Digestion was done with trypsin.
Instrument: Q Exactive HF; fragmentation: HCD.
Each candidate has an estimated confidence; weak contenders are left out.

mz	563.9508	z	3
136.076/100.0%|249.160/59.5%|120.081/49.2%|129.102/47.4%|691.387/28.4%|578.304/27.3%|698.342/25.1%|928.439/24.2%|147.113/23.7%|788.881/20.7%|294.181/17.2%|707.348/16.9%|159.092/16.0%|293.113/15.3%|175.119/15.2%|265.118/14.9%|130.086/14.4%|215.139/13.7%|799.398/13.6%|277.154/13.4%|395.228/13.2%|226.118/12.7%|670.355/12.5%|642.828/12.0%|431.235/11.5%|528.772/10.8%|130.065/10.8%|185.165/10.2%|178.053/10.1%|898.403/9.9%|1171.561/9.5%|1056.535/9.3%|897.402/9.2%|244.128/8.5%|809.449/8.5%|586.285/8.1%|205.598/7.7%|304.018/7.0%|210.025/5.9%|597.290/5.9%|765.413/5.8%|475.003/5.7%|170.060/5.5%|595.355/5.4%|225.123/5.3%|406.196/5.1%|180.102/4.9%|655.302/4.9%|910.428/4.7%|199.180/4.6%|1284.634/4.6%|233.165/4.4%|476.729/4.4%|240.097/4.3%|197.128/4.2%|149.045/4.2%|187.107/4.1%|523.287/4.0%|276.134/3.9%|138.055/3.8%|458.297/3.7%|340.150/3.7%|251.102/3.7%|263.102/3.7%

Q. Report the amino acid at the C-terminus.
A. K = lysine.

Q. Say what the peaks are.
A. 147.11 -> y1 +K, 294.18 -> y2 +F, 395.23 -> y3 +T, 523.29 -> y4 +Q, 670.36 -> y5 +F, 799.40 -> y6 +E, 928.44 -> y7 +E, 1056.54 -> y8 +K, 528.77 -> y8^2, 1171.56 -> y9 +D, 586.29 -> y9^2, 1284.63 -> y10 +L, 642.83 -> y10^2, 707.35 -> y11^2 +E, 788.88 -> y12^2 +Y, 277.15 -> b2 +LY, 406.20 -> b3 +E, 129.10 -> y1-H2O, 130.09 -> y1-NH3, 910.43 -> y7-H2O, 698.34 -> y11-H2O^2, 249.16 -> a2, 244.13 -> internal DK, 265.12 -> internal YE-CO, 276.13 -> internal FQ, 293.11 -> internal YE, 120.08 -> immonium F, 136.08 -> immonium Y

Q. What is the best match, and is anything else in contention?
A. LYELDKEEFQTFK
Probability correct: 99%